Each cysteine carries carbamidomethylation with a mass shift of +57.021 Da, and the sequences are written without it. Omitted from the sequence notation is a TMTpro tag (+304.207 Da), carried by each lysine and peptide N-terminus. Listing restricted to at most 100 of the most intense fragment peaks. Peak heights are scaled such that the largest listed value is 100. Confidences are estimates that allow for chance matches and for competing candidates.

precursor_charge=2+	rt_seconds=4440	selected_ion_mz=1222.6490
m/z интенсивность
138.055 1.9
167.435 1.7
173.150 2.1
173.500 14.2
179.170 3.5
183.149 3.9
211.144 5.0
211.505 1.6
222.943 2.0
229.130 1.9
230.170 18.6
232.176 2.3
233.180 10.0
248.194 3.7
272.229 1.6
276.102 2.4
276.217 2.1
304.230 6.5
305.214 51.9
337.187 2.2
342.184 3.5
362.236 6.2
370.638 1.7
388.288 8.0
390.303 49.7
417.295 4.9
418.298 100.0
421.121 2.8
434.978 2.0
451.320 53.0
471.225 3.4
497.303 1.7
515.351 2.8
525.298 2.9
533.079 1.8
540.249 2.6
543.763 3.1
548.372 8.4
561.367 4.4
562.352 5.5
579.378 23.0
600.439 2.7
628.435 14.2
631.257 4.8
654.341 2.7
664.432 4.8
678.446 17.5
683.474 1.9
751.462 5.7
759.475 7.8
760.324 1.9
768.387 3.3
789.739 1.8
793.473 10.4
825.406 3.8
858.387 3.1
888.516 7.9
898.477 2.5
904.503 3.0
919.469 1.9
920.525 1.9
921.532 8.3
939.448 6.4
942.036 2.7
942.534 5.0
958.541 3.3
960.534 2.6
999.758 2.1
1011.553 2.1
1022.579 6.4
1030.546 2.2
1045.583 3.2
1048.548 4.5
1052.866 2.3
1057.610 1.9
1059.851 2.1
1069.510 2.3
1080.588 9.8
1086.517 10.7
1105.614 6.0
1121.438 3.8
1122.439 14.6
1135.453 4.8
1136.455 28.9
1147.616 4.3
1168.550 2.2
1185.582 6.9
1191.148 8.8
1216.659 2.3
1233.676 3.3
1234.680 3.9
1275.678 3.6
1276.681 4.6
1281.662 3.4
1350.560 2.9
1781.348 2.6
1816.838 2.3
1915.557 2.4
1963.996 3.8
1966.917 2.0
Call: LPLMECVQM(ox)TQDVQK, probability 99%
PTMs: oxidation on M9 | Chemical formula: C92[13C]14H180N22[15N]4O32S3 | Backbone bonds with an ion: 14 of 14 | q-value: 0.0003 | From protein: ATP-dependent 6-phosphofructokinase, platelet type (Pfkp, P47860) | Residues: 355-369 | Order taken from the database: none
Assigned peaks:
internal-PL-28: 183.15
internal-PL: 211.14
internal-QM(ox): 276.10
tag ion: 305.21
internal-PLM: 342.18
a1: 390.30
b1: 418.30
internal-MEC: 421.12
y1: 451.32
internal-PLME: 471.23
b2: 515.35
y2-18: 561.37
y2-17: 562.35
y2: 579.38
a3: 600.44
b3: 628.44
internal-PLMEC: 631.26
y3: 678.45
b4: 759.48
y4: 793.47
b5: 888.52
y5-17: 904.50
y5: 921.53
y6: 1022.58
b6-18: 1030.55
b6: 1048.55
y7-64: 1105.61
b7: 1147.62
y8-64: 1233.68
y8-64 isotope: 1234.68
b8: 1275.68
b8 isotope: 1276.68

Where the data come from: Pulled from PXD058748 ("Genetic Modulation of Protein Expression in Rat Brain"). The sample was sourced from Rattus norvegicus. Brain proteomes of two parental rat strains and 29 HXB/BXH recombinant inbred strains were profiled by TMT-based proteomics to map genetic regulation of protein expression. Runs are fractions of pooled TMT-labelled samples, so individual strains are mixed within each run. The sample: material: whole brain. Protease used: trypsin. Instrument: Orbitrap Fusion (fragmentation by HCD).